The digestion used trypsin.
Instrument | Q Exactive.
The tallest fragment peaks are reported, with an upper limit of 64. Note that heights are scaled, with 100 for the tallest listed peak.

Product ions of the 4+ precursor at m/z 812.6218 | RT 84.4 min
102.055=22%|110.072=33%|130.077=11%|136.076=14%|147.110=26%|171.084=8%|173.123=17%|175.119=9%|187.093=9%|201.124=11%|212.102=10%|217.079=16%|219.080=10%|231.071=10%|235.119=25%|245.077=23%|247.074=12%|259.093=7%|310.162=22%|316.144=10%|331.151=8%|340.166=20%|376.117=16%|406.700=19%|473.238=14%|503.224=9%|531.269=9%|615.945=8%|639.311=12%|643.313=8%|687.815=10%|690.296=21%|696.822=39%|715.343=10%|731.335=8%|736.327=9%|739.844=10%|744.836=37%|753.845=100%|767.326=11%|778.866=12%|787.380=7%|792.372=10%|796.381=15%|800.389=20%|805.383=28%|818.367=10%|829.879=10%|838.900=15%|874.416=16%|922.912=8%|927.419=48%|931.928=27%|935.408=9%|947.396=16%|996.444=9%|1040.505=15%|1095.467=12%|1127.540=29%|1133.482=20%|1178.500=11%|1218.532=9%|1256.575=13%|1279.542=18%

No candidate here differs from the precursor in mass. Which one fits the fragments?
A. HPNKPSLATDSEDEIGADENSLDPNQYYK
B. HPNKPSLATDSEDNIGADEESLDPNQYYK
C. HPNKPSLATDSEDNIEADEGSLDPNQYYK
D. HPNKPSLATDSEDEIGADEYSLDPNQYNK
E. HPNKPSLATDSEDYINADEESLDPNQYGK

B
Matched b and y ion counts: 11 for A, 17 for B, 12 for C, 5 for D and 5 for E.

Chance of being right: 0.99
Explained peaks: 473.238 [y3+] | 715.343 [y5+] | 406.700 [y6++] | 927.419 [y7+] | 1040.505 [y8+] | 1127.540 [y9+] | 1256.575 [y10+] | 235.119 [b2+] | 531.269 [b10++] | 639.311 [b12++] | 696.822 [b13++] | 753.845 [b14++] | 838.900 [b16++] | 874.416 [b17++] | 931.928 [b18++] | 996.444 [b19++] | 1218.532 [b23++] | 331.151 [b3-H2O+] | 687.815 [b13-H2O++] | 744.836 [b14-H2O++] | 829.879 [b16-H2O++] | 922.912 [b18-H2O++] | 1095.467 [b21-H2O++] | 201.124 [int(SL)] | 212.102 [int(PN)] | 217.079 [int(TD)] | 245.077 [int(ED)] | 259.093 [int(EE)] | 503.224 [int(PNQY)] | 102.055 [imm E] | 110.072 [imm H] | 136.076 [imm Y]